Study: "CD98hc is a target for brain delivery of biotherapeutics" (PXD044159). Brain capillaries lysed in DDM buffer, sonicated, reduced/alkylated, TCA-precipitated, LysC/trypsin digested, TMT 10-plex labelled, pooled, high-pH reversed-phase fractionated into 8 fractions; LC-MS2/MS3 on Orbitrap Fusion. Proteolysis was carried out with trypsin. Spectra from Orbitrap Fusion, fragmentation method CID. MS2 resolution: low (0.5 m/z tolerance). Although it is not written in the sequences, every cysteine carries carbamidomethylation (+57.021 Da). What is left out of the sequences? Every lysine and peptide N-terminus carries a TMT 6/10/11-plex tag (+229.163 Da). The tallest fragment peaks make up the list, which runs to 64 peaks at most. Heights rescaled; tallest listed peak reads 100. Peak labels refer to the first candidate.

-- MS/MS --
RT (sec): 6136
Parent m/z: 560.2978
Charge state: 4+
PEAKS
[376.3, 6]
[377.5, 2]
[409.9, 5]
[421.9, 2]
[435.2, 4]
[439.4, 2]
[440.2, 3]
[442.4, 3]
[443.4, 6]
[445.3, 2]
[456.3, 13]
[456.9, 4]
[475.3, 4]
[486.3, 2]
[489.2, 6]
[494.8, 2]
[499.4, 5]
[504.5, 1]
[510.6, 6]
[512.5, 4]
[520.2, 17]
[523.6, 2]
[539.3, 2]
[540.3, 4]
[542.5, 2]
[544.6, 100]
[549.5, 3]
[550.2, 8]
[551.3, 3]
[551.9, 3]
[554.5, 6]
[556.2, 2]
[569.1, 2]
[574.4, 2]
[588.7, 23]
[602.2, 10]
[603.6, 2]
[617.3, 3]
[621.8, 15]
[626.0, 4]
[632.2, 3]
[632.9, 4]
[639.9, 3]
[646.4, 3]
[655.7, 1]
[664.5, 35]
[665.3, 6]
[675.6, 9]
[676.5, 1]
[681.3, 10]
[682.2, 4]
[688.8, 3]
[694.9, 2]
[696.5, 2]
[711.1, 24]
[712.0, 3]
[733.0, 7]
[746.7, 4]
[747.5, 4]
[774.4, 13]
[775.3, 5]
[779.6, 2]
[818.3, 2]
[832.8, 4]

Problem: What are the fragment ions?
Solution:
435.2: y3 +LM[+15.9949]R
550.2: y4 +D
681.3: y5 +M
664.5: y11^2
499.4: b3 +GIV
646.4: b4 +F
774.4: b5 +Q
456.3: b6^2 +H
675.6: b10^2
711.1: b11^2 +A
520.2: b12^3 +H
602.2: b14^3 +MD
682.2: y5 isotope
775.3: b5 isotope

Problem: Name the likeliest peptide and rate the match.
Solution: GIVFQHPEIVAHMDLM[+15.9949]R - firm, 98%

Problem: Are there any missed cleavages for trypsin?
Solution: None were missed.